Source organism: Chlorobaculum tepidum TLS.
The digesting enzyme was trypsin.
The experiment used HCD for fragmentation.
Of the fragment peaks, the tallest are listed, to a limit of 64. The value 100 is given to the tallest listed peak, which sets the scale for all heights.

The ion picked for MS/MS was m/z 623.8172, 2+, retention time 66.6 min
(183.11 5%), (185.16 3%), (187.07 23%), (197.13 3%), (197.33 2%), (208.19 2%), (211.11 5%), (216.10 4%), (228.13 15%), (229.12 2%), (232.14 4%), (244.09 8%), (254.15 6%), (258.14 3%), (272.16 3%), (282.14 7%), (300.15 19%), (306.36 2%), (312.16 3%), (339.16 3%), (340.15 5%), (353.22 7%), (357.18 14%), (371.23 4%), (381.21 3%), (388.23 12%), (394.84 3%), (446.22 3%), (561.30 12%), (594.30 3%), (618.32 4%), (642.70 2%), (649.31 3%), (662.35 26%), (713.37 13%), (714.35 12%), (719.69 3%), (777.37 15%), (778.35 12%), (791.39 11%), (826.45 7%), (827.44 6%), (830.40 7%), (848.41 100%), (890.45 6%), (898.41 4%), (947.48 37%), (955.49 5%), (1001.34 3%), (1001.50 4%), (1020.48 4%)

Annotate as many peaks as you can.
561.30 is y5, 662.35 is y6, 791.39 is y7, 848.41 is y8, 947.48 is y9, 187.07 is b2, 300.15 is b3, 830.40 is y8-H2O, 282.14 is b3-H2O, 381.21 is b4-H2O, 272.16 is a3, 211.11 is VE-H2O internal, 229.12 is VE internal, 258.14 is GTV internal

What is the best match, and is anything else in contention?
{"EGLVGETGTVER": "99%"}
Probable co-eluting peptide: LNELGAM(+15.99)NGVGR, charge 2, m/z 623.81; its peaks: 228.13 is b2, 232.14 is y2, 357.18 is b3, 388.23 is y4, 649.31 is y6, 777.37 is y8, 890.45 is y9